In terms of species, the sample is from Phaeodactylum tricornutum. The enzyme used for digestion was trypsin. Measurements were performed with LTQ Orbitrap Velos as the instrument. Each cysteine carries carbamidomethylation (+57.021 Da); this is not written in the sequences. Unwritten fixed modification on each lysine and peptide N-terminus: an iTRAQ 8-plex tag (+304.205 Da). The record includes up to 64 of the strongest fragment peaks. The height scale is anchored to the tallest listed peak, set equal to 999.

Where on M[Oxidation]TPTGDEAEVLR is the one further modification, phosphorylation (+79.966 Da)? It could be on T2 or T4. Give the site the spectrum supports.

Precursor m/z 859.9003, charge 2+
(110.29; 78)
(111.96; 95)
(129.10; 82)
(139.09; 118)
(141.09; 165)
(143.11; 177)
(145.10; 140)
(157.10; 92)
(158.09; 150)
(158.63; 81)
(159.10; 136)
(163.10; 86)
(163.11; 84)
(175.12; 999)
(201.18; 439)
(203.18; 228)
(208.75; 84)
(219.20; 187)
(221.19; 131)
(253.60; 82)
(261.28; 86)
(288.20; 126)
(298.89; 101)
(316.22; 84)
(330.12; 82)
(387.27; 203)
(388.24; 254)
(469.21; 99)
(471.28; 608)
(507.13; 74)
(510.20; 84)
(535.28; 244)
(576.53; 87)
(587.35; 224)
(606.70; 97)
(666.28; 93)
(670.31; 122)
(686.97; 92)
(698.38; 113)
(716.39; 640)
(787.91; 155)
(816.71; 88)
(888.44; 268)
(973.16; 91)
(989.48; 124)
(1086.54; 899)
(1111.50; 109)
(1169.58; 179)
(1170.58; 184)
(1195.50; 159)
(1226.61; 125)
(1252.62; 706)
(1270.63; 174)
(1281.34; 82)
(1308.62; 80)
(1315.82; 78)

The signal assigned to y(9) at 989.48 and y(10) at 1086.54 is compatible with T2 and not with T4. Result: site T2, M[Oxidation]T[Phospho]PTGDEAEVLR.

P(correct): 0.99
Assignments:
175.12  y(1)
288.20  y(2)
387.27  y(3)
716.39  y(6)
888.44  y(8)
989.48  y(9)
1086.54  y(10)
158.09  y(1)-NH3
698.38  y(6)-H2O
1169.58  y(11)-H3PO4
535.28  b(2)-H3PO4
1170.58  y(11)-H3PO4+i